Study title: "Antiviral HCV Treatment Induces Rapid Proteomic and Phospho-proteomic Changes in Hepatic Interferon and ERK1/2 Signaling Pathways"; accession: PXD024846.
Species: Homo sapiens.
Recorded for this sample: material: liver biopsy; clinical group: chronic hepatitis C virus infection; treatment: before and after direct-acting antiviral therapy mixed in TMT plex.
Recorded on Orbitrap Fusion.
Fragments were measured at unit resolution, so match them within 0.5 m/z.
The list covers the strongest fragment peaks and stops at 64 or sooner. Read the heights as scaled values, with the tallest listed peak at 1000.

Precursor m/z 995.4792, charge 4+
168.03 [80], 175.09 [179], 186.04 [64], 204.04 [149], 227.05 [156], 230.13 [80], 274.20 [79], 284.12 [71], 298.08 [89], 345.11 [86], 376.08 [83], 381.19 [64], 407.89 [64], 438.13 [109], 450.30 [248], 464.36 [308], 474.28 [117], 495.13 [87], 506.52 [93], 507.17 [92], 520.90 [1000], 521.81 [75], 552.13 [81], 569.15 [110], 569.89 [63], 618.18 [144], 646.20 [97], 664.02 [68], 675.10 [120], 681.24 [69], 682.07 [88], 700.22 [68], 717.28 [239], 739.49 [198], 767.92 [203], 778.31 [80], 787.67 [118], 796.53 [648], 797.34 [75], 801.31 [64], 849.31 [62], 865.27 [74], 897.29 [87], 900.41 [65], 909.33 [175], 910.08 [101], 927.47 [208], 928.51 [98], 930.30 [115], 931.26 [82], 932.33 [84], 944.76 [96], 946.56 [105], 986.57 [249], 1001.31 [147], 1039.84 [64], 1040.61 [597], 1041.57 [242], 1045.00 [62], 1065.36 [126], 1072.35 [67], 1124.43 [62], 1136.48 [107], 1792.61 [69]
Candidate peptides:
#1 (tmt)-K(tmt)LGGLLPPGGEGGPEATVVS(ph)DEDEAAEM(ox)EDEAVR 80%
#2 (tmt)-K(tmt)LGGLLPPGGEGGPEAT(ph)VVSDEDEAAEM(ox)EDEAVR 15%
Measured neutral mass: 3977.888 Da
Marked peaks (best match):
- y1, 175.09
- y2, 274.20
- y3, 345.11
- b4(2+), 407.89
- b5(2+), 464.36
- y4, 474.28
- b6(2+), 520.90
- b7(2+), 569.89
- b8(2+), 618.18
- b10(2+), 675.10
- b3-18 or b11(2+), 739.49
- b12(2+), 767.92
- b13(2+) or b4-18, 796.53
- y7, 865.27
- b15(2+) or b5-18, 909.33
- b5, 927.47
- b5 isotope, 928.51
- y17-98(2+), 946.56
- b17-18(2+) or y17-18(2+), 986.57
- b6, 1040.61
- b6 isotope, 1041.57
- b18(2+), 1045.00
- y9, 1065.36
- y19-18(2+), 1072.35
- y10, 1136.48
- y16-98, 1792.61